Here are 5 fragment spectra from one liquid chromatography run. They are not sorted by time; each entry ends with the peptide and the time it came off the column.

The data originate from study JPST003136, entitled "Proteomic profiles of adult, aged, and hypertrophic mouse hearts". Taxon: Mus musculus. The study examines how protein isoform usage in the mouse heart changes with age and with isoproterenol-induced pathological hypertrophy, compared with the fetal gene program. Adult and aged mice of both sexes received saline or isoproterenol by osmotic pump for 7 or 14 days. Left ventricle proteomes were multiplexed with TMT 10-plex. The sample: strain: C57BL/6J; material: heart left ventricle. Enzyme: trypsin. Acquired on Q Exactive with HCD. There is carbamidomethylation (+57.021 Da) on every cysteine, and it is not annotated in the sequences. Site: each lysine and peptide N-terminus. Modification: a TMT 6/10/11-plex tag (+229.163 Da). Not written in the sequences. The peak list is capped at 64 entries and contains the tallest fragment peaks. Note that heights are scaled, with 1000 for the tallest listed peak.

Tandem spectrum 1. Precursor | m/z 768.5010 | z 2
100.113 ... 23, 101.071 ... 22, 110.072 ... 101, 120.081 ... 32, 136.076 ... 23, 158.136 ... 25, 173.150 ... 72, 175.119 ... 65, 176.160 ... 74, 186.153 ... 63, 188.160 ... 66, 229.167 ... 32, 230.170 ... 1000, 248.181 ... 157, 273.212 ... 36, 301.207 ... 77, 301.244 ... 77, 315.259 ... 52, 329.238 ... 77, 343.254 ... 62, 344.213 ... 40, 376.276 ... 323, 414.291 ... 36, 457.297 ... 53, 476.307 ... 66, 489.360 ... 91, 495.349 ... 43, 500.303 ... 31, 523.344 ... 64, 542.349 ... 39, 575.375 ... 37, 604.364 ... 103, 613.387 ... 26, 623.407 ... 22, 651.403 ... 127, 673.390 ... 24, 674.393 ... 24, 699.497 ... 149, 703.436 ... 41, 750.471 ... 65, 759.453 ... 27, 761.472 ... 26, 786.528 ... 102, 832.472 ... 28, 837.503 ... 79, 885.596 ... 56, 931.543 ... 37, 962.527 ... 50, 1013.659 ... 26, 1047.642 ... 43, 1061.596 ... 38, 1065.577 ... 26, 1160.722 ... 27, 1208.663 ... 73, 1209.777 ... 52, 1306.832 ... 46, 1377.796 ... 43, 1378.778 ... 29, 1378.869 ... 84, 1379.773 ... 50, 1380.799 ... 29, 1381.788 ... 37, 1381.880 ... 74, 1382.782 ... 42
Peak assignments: 376.276 (y1 +K) | 489.360 (y2 +I) | 699.497 (y4 +PL) | 786.528 (y5 +S) | 885.596 (y6 +V) | 1013.659 (y7 +Q) | 1209.777 (y9 +PV) | 523.344 (b3 +PPV) | 651.403 (b4 +Q) | 750.471 (b5 +V) | 837.503 (b6 +S) | 1047.642 (b8 +PL) | 1160.722 (b9 +I) | 495.349 (a3) | 623.407 (a4) | 101.071 (imm(Q)) | 230.170 (cleaved tag)
Top hit: PPVQVSPLIK [very high]
Recorded at 57.2 min

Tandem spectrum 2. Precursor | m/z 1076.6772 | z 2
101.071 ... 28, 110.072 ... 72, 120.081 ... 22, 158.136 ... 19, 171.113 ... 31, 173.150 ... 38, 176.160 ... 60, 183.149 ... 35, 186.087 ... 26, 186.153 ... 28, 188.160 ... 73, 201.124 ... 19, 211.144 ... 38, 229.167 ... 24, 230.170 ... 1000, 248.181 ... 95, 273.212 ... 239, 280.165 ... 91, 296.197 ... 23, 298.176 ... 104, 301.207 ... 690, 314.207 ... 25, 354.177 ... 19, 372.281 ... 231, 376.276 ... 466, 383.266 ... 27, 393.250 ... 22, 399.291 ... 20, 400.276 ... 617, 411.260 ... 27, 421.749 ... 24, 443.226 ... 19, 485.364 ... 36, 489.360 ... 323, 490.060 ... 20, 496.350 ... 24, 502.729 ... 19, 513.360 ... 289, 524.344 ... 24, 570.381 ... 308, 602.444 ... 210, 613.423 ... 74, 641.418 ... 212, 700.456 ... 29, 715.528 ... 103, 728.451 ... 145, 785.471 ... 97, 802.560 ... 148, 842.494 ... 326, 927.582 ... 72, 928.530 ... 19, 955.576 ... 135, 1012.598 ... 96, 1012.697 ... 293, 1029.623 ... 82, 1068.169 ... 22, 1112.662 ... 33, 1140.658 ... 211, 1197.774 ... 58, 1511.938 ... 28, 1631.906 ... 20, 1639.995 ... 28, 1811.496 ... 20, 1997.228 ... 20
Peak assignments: 376.276 (y1 +K) | 489.360 (y2 +L) | 602.444 (y3 +L) | 715.528 (y4 +L) | 802.560 (y5 +S) | 1012.697 (y7 +PL) | 1197.774 (y9 +GQ) | 1511.938 (y13) | 1639.995 (y15 +GA) | 301.207 (b1 +A) | 400.276 (b2 +V) | 513.360 (b3 +L) | 570.381 (b4 +G) | 641.418 (b5 +A) | 728.451 (b6 +S) | 785.471 (b7 +G) | 842.494 (b8 +G) | 955.576 (b9 +I) | 1012.598 (b10 +G) | 1140.658 (b11 +Q) | 273.212 (a1) | 372.281 (a2) | 485.364 (a3) | 613.423 (a5) | 700.456 (a6) | 927.582 (a9) | 1112.662 (a11) | 1068.169 (p-17^2) | 171.113 (internal-LG) | 183.149 (internal-PL-28) | 186.087 (internal-GQ) | 201.124 (internal-LS) | 211.144 (internal-PL) | 280.165 (internal-PLS-18) | 296.197 (internal-LSL-18) | 298.176 (internal-PLS) | 314.207 (internal-LSL) | 411.260 (internal-PLSL) | 524.344 (internal-PLSLL) | 101.071 (imm(Q)) | 230.170 (cleaved tag)
Top hit: AVLGASGGIGQPLSLLLK [very high]
Recorded at 83.6 min

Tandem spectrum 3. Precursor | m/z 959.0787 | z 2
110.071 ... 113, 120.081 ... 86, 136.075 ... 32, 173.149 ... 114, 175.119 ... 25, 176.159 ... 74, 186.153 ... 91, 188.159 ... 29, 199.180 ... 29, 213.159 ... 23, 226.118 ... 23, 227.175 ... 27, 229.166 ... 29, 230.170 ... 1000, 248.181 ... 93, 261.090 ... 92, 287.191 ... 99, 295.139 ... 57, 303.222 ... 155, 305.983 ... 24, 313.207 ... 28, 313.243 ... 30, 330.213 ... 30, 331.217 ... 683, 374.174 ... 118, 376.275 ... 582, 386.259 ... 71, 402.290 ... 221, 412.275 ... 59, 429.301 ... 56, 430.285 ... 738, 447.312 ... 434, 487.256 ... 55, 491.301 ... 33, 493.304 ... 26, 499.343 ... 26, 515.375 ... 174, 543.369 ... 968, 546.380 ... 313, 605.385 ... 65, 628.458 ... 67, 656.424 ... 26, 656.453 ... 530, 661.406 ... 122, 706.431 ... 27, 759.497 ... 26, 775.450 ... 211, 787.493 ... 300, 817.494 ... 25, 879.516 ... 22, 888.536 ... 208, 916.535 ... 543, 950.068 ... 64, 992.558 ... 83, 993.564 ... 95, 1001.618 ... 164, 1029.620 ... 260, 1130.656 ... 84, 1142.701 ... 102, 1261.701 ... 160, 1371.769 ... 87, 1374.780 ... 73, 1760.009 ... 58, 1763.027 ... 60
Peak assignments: 376.275 (y1 +K) | 447.312 (y2 +A) | 546.380 (y3 +V) | 661.406 (y4 +N(+0.98)) | 775.450 (y5 +N) | 888.536 (y6 +I) | 1001.618 (y7 +L) | 1130.656 (y8 +E) | 1261.701 (y9 +M) | 1374.780 (y10 +I) | 331.217 (b1 +T) | 430.285 (b2 +V) | 543.369 (b3 +L) | 656.453 (b4 +I) | 787.493 (b5 +M) | 916.535 (b6 +E) | 1029.620 (b7 +L) | 1142.701 (b8 +I) | 1371.769 (b10 +NN(+0.98)) | 429.301 (y2-18) | 412.275 (b2-18) | 303.222 (a1) | 402.290 (a2) | 515.375 (a3) | 628.458 (a4) | 759.497 (a5) | 950.068 (p-18^2) | 199.180 (internal-LI-28) | 213.159 (internal-VL) | 227.175 (internal-LI) | 261.090 (internal-ME) | 374.174 (internal-IME) | 487.256 (internal-LIME) | 230.170 (cleaved tag)
Top hit: TVLIMELINN(+0.98)VAK [very high]
Recorded at 94.3 min

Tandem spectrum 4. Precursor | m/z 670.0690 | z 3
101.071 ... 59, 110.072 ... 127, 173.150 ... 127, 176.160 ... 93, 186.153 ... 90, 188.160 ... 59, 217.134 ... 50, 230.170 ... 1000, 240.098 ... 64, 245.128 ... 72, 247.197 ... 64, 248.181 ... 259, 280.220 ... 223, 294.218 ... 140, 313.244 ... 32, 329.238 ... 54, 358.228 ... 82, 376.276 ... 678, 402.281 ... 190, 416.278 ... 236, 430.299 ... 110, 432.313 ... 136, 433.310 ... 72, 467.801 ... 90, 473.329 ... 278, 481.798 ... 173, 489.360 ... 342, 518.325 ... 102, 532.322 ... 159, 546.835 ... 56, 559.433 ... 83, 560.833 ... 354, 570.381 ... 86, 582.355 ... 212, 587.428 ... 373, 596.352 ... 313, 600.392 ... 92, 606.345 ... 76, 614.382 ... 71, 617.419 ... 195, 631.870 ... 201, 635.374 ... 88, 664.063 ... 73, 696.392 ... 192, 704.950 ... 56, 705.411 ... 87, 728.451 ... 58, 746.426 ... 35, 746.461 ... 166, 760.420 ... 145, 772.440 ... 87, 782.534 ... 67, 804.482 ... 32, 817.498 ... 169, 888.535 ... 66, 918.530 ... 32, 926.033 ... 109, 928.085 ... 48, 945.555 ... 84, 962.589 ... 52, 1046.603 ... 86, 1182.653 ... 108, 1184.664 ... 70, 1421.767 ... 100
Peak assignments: 376.276 (y1 +K) | 489.360 (y2 +I) | 617.419 (y3 +Q) | 746.461 (y4 +E) | 817.498 (y5 +A) | 888.535 (y6 +A) | 945.555 (y7 +G) | 1046.603 (y8 +T) | 1421.767 (y11 +PFM) | 587.428 (b1 +K) | 294.218 (b1^2) | 416.278 (b3^2 +PF) | 962.589 (b4 +M) | 481.798 (b4^2) | 532.322 (b5^2 +T) | 560.833 (b6^2 +G) | 596.352 (b7^2 +A) | 631.870 (b8^2 +A) | 696.392 (b9^2 +E) | 760.420 (b10^2 +Q) | 600.392 (y3-17) | 728.451 (y4-18) | 559.433 (a1) | 664.063 (p-18^3) | 217.134 (internal-PF-28) | 245.128 (internal-PF) | 101.071 (imm(Q)) | 230.170 (cleaved tag)
Top hit: KPFMTGAAEQIK [very high]
Recorded at 47.3 min

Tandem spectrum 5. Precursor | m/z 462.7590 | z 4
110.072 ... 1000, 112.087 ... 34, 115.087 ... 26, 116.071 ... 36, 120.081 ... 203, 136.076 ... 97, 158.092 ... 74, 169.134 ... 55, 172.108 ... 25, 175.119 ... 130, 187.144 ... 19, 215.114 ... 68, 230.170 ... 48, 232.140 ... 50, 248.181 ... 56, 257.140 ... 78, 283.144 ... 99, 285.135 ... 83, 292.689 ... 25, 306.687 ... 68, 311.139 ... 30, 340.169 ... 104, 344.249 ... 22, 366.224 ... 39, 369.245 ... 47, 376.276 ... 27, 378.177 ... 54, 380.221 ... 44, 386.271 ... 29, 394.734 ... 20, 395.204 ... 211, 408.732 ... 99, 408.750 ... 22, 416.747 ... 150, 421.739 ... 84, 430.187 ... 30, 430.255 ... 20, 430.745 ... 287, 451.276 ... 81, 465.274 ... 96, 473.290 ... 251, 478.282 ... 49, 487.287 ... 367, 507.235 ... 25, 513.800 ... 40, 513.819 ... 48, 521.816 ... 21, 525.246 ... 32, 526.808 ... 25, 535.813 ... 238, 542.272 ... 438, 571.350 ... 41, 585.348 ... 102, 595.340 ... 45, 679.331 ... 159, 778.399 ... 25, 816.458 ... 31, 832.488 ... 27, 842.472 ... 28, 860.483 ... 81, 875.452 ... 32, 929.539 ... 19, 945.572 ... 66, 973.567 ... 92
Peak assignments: 175.119 (y1 +R) | 232.140 (y2 +G) | 395.204 (y3 +Y) | 542.272 (y4 +F) | 679.331 (y5 +H) | 340.169 (y5^2) | 778.399 (y6 +V) | 875.452 (y7 +P) | 386.271 (b1 +R) | 306.687 (b3^2 +PE) | 380.221 (b4^2 +F) | 860.483 (b5 +T) | 430.745 (b5^2) | 973.567 (b6 +L) | 487.287 (b6^2) | 535.813 (b7^2 +P) | 585.348 (b8^2 +V) | 158.092 (y1-17) | 215.114 (y2-17) | 378.177 (y3-17) | 525.246 (y4-17) | 595.340 (b3-17) | 842.472 (b5-18) | 421.739 (b5-18^2) | 478.282 (b6-18^2) | 526.808 (b7-18^2) | 832.488 (a5) | 945.572 (a6) | 257.140 (internal-HF-28) | 283.144 (internal-FY-28) | 285.135 (internal-HF) | 311.139 (internal-FY) | 110.072 (imm(H)) | 112.087 (imm(R-17)) | 120.081 (imm(F)) | 136.076 (imm(Y)) | 230.170 (cleaved tag)
Top hit: RPEFTLPVHFYGR [very high]
Recorded at 51.4 min